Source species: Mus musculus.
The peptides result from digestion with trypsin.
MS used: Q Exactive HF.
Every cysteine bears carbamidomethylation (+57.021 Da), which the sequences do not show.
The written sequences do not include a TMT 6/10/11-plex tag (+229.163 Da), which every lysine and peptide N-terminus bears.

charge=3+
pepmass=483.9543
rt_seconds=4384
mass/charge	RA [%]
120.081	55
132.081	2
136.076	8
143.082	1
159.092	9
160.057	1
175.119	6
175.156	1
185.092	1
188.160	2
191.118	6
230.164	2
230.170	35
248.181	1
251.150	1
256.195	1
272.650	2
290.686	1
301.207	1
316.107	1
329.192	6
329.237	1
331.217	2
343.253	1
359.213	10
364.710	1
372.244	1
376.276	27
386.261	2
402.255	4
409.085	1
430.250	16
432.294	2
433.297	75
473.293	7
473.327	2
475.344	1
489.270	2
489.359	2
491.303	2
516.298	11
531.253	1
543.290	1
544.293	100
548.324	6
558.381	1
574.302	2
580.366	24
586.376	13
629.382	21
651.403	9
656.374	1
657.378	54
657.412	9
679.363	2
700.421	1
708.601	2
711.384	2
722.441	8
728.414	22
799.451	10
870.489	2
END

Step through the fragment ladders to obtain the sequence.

The neutral mass calculated from the precursor m/z 483.9543 and charge 3+ is 1448.841 Da.

The y-ion series, read from the C-terminus, with a start of 19.018 (water plus a proton):
y1 376.276: +357.258 = K(+229.16)
y2 433.297: +57.021 = G
y3 580.366: +147.069 = F
y4 651.403: +71.037 = A
y5 722.441: +71.038 = A
From the last y ion to the intact peptide (MH+): 727.41 = a stretch of undetermined residues

Start at 1.007 (a proton) and follow the b series from the N-terminus:
b1 359.213: +358.206 = E with the terminal +229.16
b2 430.250: +71.037 = A
b3 544.293: +114.043 = N
b4 657.378: +113.085 = L/I
b5 728.414: +71.036 = A
b6 799.451: +71.037 = A
b7 870.489: +71.038 = A
Gap between the last b ion and the whole peptide (MH+, less water): 561.35 = a stretch of undetermined residues

Peptide: EANLAAAFGK | calculated mass: 1448.839 Da. These steps cannot tell L from I.

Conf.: confident, 99%
Ions assigned: y1 = 376.276, y2 = 433.297, y3 = 580.366, y3++ = 290.686, y4 = 651.403, y5 = 722.441, b1 = 359.213, b2 = 430.250, b3 = 544.293, b4 = 657.378, b5 = 728.414, b6 = 799.451, b7 = 870.489, b5-NH3 = 711.384, a1 = 331.217, a2 = 402.255, a3 = 516.298, a4 = 629.382, a5 = 700.421, int AA = 143.082, imm. F = 120.081, tag ion = 230.170